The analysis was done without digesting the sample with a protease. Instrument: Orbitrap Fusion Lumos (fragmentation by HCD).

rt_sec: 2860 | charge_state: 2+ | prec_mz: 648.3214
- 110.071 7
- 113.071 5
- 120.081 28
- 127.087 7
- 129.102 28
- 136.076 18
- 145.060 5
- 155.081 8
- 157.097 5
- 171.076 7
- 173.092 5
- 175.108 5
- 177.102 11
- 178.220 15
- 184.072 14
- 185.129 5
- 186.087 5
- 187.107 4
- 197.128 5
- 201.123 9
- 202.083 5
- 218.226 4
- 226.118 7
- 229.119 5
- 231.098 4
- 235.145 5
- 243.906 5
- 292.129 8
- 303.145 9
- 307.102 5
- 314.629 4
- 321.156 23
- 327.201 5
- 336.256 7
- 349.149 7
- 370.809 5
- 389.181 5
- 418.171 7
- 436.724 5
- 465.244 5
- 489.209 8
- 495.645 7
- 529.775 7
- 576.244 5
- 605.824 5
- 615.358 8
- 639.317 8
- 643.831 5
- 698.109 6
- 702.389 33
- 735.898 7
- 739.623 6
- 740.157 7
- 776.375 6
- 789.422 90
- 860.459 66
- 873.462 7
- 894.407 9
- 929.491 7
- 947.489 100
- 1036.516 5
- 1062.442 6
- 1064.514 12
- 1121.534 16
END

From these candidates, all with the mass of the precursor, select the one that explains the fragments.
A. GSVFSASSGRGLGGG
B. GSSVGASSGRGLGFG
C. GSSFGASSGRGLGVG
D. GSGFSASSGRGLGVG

D.

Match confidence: secure, 99%
Ion assignments: 120.081 immonium F, 145.060 b2, 157.097 y2-H2O, 175.108 y2, 184.072 b3-H2O, 202.083 b3, 292.129 int SGF, 321.156 a4, 327.201 y4-H2O, 349.149 b4, 418.171 b5-H2O, 465.244 y11-H2O(2+), 489.209 b6-H2O, 576.244 b7-H2O, 615.358 y7, 639.317 p-H2O(2+), 702.389 y8, 789.422 y9, 860.459 y10, 894.407 b10, 947.489 y11, 1036.516 a12, 1064.514 b12, 1121.534 b13